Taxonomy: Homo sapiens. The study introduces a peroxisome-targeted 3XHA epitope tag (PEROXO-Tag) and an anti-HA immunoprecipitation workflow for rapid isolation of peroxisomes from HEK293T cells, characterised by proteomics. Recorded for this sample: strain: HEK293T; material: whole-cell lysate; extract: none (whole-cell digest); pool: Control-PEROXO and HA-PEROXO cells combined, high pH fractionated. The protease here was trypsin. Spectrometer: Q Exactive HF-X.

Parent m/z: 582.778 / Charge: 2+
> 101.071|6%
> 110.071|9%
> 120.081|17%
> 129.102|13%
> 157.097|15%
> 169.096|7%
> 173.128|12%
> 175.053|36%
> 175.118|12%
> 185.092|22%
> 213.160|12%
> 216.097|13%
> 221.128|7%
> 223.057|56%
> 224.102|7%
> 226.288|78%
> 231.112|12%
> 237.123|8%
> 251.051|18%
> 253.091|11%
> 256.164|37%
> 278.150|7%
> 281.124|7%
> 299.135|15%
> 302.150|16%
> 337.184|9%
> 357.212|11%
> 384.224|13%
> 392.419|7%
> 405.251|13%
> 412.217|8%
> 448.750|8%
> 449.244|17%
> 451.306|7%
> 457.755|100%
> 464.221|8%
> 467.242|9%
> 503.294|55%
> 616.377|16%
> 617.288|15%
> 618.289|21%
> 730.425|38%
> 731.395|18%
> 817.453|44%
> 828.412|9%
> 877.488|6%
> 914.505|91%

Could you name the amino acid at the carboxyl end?
Arginine, R.

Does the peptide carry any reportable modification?
Affirmative: methylthio (MMTS) blocking on C2.

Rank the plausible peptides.
TC(mmts)PSNLGTGLR
Assignment confidence: almost certain

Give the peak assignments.
157.097 int PS-CO, 175.118 y1, 185.092 int PS, 216.097 int GTG, 223.057 a2, 251.051 b2, 281.124 int PSN-H2O, 299.135 int PSN, 412.217 int PSNL, 448.750 y9-H2O++, 449.244 y9-NH3++, 457.755 y9++, 503.294 y5, 616.377 y6, 730.425 y7, 817.453 y8, 914.505 y9

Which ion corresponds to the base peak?
m/z: 457.755 | Ion: y9++ | Description: the last 9 residues (PSNLGTGLR), charge 2+

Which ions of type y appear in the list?
y1, y5, y6, y7, y8 and y9.

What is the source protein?
Creatine kinase S-type, mitochondrial (CKMT2, P17540), residues 316 to 326; number of other genes with the same peptide: 3.

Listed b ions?
b2.